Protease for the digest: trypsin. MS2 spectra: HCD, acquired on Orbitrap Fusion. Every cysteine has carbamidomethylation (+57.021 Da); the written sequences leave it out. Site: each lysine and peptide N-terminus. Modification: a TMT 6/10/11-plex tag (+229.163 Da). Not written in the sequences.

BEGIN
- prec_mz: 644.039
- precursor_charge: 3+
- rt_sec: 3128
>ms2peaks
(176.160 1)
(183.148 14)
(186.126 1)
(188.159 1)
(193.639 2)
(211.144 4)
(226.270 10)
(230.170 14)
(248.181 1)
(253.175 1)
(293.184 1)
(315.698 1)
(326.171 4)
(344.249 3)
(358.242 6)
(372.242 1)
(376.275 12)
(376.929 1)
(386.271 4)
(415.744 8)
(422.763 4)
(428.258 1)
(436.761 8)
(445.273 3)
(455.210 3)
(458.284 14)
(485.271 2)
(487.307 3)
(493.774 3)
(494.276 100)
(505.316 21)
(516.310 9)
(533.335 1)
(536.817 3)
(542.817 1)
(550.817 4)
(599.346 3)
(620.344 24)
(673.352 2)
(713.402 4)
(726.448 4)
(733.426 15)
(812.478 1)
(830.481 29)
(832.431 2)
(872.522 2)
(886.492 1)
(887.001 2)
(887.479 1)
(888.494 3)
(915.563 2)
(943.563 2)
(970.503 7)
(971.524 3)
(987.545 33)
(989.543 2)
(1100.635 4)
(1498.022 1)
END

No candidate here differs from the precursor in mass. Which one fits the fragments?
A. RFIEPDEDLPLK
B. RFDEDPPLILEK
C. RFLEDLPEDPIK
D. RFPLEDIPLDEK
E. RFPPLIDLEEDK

D.

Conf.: 0.99
Labelled peaks:
| m/z | ion |
|---|---|
| 376.275 | y1 |
| 505.316 | y2 |
| 620.344 | y3 |
| 733.426 | y4 |
| 830.481 | y5 |
| 415.744 | y5^2 |
| 943.563 | y6 |
| 386.271 | b1 |
| 193.639 | b1^2 |
| 533.335 | b2 |
| 315.698 | b3^2 |
| 372.242 | b4^2 |
| 872.522 | b5 |
| 436.761 | b5^2 |
| 987.545 | b6 |
| 494.276 | b6^2 |
| 1100.635 | b7 |
| 550.817 | b7^2 |
| 599.346 | b8^2 |
| 713.402 | b10^2 |
| 487.307 | y2-H2O |
| 812.478 | y5-H2O |
| 516.310 | b2-NH3 |
| 726.448 | b4-NH3 |
| 485.271 | b6-H2O^2 |
| 183.148 | internal-PL-CO |
| 211.144 | internal-PL |
| 326.171 | internal-DIP |
| 455.210 | internal-PLED |
| 230.170 | intact tag |